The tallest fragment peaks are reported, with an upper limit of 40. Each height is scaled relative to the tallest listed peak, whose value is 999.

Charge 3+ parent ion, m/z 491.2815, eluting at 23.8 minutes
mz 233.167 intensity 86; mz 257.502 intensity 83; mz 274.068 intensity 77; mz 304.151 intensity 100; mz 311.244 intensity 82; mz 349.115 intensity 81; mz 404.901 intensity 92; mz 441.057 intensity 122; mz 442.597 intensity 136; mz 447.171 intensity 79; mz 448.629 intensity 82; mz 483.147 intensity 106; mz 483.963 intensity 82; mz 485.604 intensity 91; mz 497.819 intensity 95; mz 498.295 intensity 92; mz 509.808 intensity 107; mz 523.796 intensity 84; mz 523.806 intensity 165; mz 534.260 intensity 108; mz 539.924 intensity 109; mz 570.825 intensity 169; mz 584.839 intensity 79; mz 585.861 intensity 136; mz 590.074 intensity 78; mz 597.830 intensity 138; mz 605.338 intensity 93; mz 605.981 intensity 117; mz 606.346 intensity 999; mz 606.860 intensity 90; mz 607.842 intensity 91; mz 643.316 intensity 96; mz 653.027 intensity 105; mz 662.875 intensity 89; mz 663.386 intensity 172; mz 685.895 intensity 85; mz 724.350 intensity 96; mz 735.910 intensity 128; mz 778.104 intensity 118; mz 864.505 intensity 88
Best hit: FLAHKRGLFVHF
Conf.: probable
Modified residues: none | Explained intensity: 31% | Cleavages seen: 3 of 11 | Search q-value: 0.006 | Source protein: Amine oxidase [flavin-containing] B (Maob, Q8BW75) | Position in protein: 509-520 | Taxon: Mus musculus | Neutral mass: 1470.823 Da | Order not fixed by the main ion series: H4-F12
Peaks accounted for:
mz 233.167 intensity 86 "a2"; mz 257.502 intensity 83 "?"; mz 274.068 intensity 77 "?"; mz 304.151 intensity 100 "?"; mz 311.244 intensity 82 "?"; mz 349.115 intensity 81 "?"; mz 404.901 intensity 92 "?"; mz 441.057 intensity 122 "?"; mz 442.597 intensity 136 "?"; mz 447.171 intensity 79 "?"; mz 448.629 intensity 82 "?"; mz 483.147 intensity 106 "?"; mz 483.963 intensity 82 "?"; mz 485.604 intensity 91 "prec-17(3+)"; mz 497.819 intensity 95 "?"; mz 498.295 intensity 92 "?"; mz 509.808 intensity 107 "?"; mz 523.796 intensity 84 "?"; mz 523.806 intensity 165 "?"; mz 534.260 intensity 108 "?"; mz 539.924 intensity 109 "?"; mz 570.825 intensity 169 "y9(2+)"; mz 584.839 intensity 79 "?"; mz 585.861 intensity 136 "?"; mz 590.074 intensity 78 "?"; mz 597.830 intensity 138 "y10-17(2+)"; mz 605.338 intensity 93 "?"; mz 605.981 intensity 117 "?"; mz 606.346 intensity 999 "y10(2+)"; mz 606.860 intensity 90 "?"; mz 607.842 intensity 91 "?"; mz 643.316 intensity 96 "?"; mz 653.027 intensity 105 "?"; mz 662.875 intensity 89 "y11(2+)"; mz 663.386 intensity 172 "?"; mz 685.895 intensity 85 "?"; mz 724.350 intensity 96 "?"; mz 735.910 intensity 128 "?"; mz 778.104 intensity 118 "?"; mz 864.505 intensity 88 "?"

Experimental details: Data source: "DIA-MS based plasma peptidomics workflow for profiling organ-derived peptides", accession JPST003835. The sample derives from Mus musculus. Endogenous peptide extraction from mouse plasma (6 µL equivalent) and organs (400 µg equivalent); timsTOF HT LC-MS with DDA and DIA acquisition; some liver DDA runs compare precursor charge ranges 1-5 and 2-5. Conditions of this sample: material: liver; extract: endogenous peptide extract. No protease step here; the peptides were measured undigested. MS instrument: timsTOF HT.